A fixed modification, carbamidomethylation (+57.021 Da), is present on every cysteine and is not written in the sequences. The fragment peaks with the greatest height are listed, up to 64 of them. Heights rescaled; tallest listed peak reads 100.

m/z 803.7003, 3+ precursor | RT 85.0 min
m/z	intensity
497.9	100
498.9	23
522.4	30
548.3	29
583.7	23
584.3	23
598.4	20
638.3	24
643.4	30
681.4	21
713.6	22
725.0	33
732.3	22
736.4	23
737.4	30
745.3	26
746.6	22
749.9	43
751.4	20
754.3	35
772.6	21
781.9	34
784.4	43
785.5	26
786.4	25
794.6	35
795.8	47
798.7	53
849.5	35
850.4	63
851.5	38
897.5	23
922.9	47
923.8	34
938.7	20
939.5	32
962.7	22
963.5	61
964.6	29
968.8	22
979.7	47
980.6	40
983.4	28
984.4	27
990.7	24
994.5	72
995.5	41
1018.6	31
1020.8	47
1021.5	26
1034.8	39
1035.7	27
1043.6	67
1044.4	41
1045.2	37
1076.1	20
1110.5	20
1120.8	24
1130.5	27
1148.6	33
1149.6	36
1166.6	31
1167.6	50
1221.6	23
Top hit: YCQLCEEFLGDPISGEQHVK
Estimated confidence: confident
Mods: only the fixed ones; Formula: C104H157N27O35S2; Explained intensity: 22%; From protein: Zinc finger protein 318 (ZNF318, Q5VUA4); Cleavage: one end was not made by the enzyme; Order not shown by the fragments: Y1-C2, C5-E7, G10-D11, S14-K20
Ions assigned: 583.7 is y11^2+, 784.4 is y7, 785.5 is y7 isotope, 897.5 is y8, 922.9 is y16^2+, 979.7 is y17^2+, 983.4 is b7, 994.5 is y9, 995.5 is y9 isotope, 1043.6 is y18^2+, 1130.5 is b8, 1166.6 is y11

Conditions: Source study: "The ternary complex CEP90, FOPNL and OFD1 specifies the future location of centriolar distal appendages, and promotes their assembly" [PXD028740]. The specimen is from Homo sapiens. BioID proximity labelling with FOPNL as bait was used to find proteins near the centrosomal pool of FOPNL in human cells. Centrosome-nucleus complexes from Flp-In HEK293 cells expressing myc-BirA-FOPNL or myc-BirA alone were purified on streptavidin and analysed by label-free LC-MS/MS, with 2 and 3 replicates respectively. Recorded for this sample: strain: HEK293 Flp-In T-REx; material: centrosome-nucleus complexes; extract: streptavidin pull-down (BioID). The digesting enzyme was trypsin. Setup: Orbitrap Fusion, CID. Fragments were measured at unit resolution, so match them within 0.5 m/z.